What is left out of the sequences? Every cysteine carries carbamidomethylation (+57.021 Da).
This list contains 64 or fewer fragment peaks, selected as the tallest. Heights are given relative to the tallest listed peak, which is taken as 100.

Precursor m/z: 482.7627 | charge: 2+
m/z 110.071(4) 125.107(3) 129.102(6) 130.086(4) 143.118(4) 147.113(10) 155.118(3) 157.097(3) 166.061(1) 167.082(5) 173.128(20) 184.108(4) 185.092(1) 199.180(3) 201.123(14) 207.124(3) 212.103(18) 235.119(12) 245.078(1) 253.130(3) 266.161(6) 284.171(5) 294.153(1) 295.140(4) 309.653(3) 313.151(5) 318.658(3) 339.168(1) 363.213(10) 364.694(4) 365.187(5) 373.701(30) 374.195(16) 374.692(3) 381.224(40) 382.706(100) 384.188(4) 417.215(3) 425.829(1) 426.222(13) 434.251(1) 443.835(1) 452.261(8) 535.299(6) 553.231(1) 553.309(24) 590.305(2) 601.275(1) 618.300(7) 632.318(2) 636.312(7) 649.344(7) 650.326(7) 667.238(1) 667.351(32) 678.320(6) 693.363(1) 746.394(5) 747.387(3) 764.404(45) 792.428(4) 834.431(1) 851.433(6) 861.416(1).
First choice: LSPNTAPHK (confident)
PTMs: none | Elemental formula: C42H69N13O13 | Calculated mass: 963.5138 Da | Measured neutral mass: 963.511 Da | Residues the ladder does not order: none
Labelled peaks:
- H immonium, 110.071
- y1-H2O+, 129.102
- y1-NH3+, 130.086
- y1+, 147.113
- internal-SP-CO, 157.097
- internal-SP-H2O, 167.082
- a2+, 173.128
- internal-PN-CO, 184.108
- internal-SP, 185.092
- b2+, 201.123
- internal-PH-CO, 207.124
- internal-PN, 212.103
- internal-PH, 235.119
- y2-H2O+, 266.161
- y2+, 284.171
- internal-PNT-H2O, 295.140
- internal-PNT, 313.151
- y3-H2O+, 363.213
- y7-H2O++, 373.701
- y7-NH3++, 374.195
- y3+, 381.224
- y7++, 382.706
- internal-PNTA, 384.188
- y8-H2O++, 417.215
- y8++, 426.222
- y4-H2O+, 434.251
- y4+, 452.261
- y5-H2O+, 535.299
- y5+, 553.309
- internal-PNTAPH, 618.300
- y6-H2O+, 649.344
- y6-NH3+, 650.326
- y6+, 667.351
- y7-H2O+, 746.394
- y7+, 764.404
- y8+, 851.433

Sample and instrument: Source species: Homo sapiens. These are HCD spectra.